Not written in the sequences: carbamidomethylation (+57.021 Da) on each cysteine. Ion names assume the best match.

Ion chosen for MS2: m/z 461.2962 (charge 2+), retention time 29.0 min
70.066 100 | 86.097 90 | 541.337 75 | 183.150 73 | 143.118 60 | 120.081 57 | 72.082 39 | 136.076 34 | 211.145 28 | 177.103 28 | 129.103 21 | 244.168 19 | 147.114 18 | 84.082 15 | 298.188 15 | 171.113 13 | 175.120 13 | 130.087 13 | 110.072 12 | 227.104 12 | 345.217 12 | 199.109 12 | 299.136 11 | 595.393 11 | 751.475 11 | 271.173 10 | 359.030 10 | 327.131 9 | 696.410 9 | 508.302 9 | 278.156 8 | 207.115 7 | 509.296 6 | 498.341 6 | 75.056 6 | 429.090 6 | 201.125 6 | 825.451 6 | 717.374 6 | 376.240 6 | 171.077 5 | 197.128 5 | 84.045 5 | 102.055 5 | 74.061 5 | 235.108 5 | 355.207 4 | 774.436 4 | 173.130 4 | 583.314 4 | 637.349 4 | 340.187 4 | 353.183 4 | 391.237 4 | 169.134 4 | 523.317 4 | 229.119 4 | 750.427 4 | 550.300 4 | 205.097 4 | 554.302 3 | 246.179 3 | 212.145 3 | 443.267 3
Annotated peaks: y1 +K = 147.114; y2 +P = 244.168; y3 +T = 345.217; y5 +PV = 541.337; y5++ = 271.173; y7 +PI = 751.475; y7++ = 376.240; b2 +GI = 171.113; y1-H2O = 129.103; y1-NH3 = 130.087; y5-H2O = 523.317; a2 = 143.118; internal-PV-CO = 169.134; internal-VT-CO = 173.130; internal-IP-CO = 183.150; internal-PV = 197.128; internal-TP = 199.109; internal-VT = 201.125; internal-IP = 211.145; imm P = 70.066; imm V = 72.082; imm T = 74.061; imm K-NH3 = 84.082; imm L/I = 86.097
Assignment: GIPIPVTPK (confident, 98%)
Mods: none | Mass error: +9.0 ppm | Cleavages seen: 5 of 8 | Organism: Homo sapiens | Precursor neutral mass: 920.578 Da

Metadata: Species sampled: Homo sapiens. Sample details: material: kidney biopsy, formalin-fixed paraffin-embedded; clinical group: focal segmental glomerulosclerosis (children). Proteins were subjected to digestion with trypsin. Which instrument and fragmentation? Q Exactive HF and HCD.